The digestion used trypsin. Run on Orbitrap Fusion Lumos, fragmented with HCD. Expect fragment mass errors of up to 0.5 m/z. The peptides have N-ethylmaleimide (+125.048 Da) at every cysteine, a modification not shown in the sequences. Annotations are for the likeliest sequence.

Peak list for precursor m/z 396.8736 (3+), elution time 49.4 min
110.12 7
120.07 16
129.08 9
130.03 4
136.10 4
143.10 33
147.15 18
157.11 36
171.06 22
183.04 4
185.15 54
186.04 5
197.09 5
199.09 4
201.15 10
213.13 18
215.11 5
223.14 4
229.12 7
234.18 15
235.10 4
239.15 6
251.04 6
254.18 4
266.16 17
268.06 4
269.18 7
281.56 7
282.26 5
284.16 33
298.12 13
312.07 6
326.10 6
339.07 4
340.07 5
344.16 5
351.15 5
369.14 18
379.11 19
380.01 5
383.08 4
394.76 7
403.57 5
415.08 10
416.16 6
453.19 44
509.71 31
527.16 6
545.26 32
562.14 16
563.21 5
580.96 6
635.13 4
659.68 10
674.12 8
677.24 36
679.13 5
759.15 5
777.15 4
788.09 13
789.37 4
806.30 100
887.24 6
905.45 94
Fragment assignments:
147.15,y1
415.08,y3
562.14,y4
281.56,y4++
677.24,y5
339.07,y5++
806.30,y6
403.57,y6++
509.71,y8++
545.26,y9++
171.06,b2
129.08,y1-H2O
143.10,a2
266.16,b3-H2O or y2-H2O
284.16,y2 or b3
379.11,b7-H2O++ or b7-NH3++
453.19,y7++ or b8++
905.45,b8 or y7
110.12,Imm-H
120.07,Imm-F
563.21,y4 M+1
Suggested sequence: VAIVEDFMHK
Confidence: firm, 99%
Also possible: none
PTMs: none
Theoretical neutral mass: 1187.6009 Da
Precursor error: -1.6 ppm
Matched intensity: 61%
Backbone bonds with an ion: 7 of 9
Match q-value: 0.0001
Stretches of unproven order: I3-V4, M8-H9